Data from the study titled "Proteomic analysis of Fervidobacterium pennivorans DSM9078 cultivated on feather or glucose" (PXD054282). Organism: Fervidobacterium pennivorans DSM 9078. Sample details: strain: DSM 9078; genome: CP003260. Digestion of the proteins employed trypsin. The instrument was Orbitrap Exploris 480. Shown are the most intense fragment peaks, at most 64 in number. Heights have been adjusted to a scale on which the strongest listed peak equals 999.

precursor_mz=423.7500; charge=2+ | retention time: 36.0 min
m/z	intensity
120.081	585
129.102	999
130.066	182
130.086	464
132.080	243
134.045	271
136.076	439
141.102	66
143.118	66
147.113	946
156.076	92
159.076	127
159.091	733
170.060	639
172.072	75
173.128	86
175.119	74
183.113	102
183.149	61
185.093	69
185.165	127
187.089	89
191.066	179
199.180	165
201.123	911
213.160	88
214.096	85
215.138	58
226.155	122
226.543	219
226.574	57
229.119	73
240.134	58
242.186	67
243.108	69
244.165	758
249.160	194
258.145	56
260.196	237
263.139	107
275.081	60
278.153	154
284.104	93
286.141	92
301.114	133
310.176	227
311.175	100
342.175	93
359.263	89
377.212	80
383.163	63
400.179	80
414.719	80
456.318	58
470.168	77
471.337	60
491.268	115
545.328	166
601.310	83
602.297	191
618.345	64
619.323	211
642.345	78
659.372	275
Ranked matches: none found
Neutral mass: 845.485 Da